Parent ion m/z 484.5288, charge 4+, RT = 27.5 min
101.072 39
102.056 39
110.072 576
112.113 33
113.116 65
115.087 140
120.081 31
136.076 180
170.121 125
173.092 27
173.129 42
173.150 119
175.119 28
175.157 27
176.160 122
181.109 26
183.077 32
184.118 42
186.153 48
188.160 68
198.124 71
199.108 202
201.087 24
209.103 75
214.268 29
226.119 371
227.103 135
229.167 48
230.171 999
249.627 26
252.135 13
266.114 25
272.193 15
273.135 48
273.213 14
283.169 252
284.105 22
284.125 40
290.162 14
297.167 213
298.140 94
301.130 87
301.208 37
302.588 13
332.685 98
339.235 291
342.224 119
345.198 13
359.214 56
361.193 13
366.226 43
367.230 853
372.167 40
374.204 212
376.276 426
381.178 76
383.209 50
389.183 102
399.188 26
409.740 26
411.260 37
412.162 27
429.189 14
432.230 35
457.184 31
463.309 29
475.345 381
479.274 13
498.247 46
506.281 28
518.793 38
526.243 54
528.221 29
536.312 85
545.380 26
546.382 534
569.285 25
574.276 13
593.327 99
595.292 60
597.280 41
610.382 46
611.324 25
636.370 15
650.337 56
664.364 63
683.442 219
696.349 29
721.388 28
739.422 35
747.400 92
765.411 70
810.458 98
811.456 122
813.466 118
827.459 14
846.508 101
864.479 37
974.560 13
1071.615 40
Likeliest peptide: (tmt)-HPEATVPQYHAVK(tmt) (confidence 0.99)
Modified residues: a TMT 6/10/11-plex tag on the N-terminus and a TMT 6/10/11-plex tag on K13 | Molecular formula: C83[13C]8H141N21[15N]2O23 | Calculated monoisotopic mass: 1934.0780 Da | Error: +4.2 ppm | Matched intensity: 74% | Cleavages seen: 11 of 12 | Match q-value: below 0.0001 | Species: Mus musculus | Observed mass: 1934.086 Da | Order taken from the database: P2-E3
Identified fragments:
376.276 → y1
475.345 → y2
546.382 → y3
683.442 → y4
342.224 → y4++
846.508 → y5
974.560 → y6
1071.615 → y7
536.312 → y7++
636.370 → y9++
367.230 → b1
184.118 → b1++
593.327 → b3
297.167 → b3++
664.364 → b4
332.685 → b4++
765.411 → b5
383.209 → b5++
864.479 → b6
479.274 → y6-NH3++
747.400 → b5-H2O
374.204 → b5-H2O++
339.235 → a1
173.092 → internal AT
181.109 → internal HA-CO
183.077 → internal EA-H2O
198.124 → internal PQ-CO
199.108 → internal PE-CO
201.087 → internal EA
209.103 → internal HA
226.119 → internal PQ
227.103 → internal PE
273.135 → internal YH-CO
298.140 → internal PEA
301.130 → internal YH
372.167 → internal YHA
389.183 → internal PQY
399.188 → internal PEAT
429.189 → internal QYH
526.243 → internal PQYH
597.280 → internal PQYHA
696.349 → internal PQYHAV
101.072 → immonium Q
102.056 → immonium E
110.072 → immonium H
136.076 → immonium Y
230.171 → intact tag

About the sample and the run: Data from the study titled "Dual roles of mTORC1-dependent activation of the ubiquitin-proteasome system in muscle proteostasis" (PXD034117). The sample comes from Mus musculus. Sample conditions: material: skeletal muscle. The protease here was trypsin. Measured on Q Exactive HF.